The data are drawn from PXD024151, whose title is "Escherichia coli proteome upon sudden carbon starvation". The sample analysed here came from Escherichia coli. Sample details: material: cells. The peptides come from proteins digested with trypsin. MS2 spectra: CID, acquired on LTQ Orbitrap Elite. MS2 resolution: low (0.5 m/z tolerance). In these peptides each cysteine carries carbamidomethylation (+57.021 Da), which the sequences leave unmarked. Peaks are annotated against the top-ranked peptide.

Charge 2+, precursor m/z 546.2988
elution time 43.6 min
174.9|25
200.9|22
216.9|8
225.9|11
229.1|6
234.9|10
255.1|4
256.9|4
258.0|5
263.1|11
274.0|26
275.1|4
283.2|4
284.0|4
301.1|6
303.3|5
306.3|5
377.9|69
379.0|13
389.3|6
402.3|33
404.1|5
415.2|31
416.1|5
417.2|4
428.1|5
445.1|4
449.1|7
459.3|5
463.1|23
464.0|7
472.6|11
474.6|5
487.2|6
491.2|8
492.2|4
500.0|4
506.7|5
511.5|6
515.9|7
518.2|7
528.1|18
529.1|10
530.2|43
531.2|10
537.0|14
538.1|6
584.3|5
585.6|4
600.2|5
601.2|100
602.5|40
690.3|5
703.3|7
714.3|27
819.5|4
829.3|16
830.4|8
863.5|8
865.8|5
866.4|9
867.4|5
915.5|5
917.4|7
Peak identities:
174.9	y_1
274.0	y_2
402.3	y_3
530.2	y_4
601.2	y_5
301.1	y_5²⁺
714.3	y_6
829.3	y_7
415.2	y_7²⁺
472.6	y_8²⁺
263.1	b_2
377.9	b_3
690.3	b_6
917.4	b_8
234.9	a_2
463.1	a_4
537.0	p-H2O²⁺
379.0	b_3+i
531.2	y_4+i
830.4	y_7+i
Suggested sequence: FDDIAQKVR
Certainty: 99%
Other possibilities: n/a
Mods: none; Calculated mass: 1090.5771 Da; Precursor mass error: +5.4 ppm; Matched intensity: 61%; Cleavages seen: 8 of 8; Observed mass: 1090.583 Da